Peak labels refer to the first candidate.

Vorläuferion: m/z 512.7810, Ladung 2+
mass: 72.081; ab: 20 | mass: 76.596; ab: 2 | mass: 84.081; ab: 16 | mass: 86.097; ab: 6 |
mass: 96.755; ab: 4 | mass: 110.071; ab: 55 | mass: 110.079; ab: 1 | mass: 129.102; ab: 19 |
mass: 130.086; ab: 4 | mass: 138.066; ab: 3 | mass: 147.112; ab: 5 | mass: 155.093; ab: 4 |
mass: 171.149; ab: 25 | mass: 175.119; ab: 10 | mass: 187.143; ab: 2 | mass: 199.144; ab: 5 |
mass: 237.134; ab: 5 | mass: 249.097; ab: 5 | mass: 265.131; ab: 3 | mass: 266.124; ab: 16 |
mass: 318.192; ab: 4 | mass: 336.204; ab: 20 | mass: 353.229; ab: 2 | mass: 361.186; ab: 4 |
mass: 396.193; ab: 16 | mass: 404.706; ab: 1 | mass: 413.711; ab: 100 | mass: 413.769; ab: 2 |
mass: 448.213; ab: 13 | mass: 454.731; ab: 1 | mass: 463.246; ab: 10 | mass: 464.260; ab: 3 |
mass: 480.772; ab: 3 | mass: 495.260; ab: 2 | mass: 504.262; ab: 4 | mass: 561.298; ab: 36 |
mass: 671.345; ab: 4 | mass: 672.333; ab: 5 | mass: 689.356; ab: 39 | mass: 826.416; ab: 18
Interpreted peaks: y7^2 at 413.71, immonium H at 110.07, y6 at 689.36, y5 at 561.30, a2 at 171.15, immonium V at 72.08, b3 at 336.20, y7 at 826.42, int HQ at 266.12, y4 at 448.21, y8^2 at 463.25, y1 at 175.12, immonium L/I at 86.10, int VH at 237.13, y6-NH3 at 672.33, b2 at 199.14, prec-NH3^2 at 504.26, b3-H2O at 318.19, y6-H2O at 671.35, y3 at 361.19, b4 at 464.26, y8-NH3^2 at 454.73, y7-H2O^2 at 404.71
Assignment: VVHQLSGER, confident
Chemical formula: C43H73N15O14; Calculated mass: 1023.5461 Da; Mass error: +1.3 ppm; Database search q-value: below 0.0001; From protein: Myosin motor domain-containing protein (TRIADDRAFT_49825, B3RJX2); Protein positions: 195-203; Residues whose order the peaks leave open: G7-E8

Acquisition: Species sampled: Trichoplax sp. H2. The sample: material: whole animals. Cleavage enzyme: trypsin. The instrument in this experiment was Q Exactive; ions were fragmented by HCD.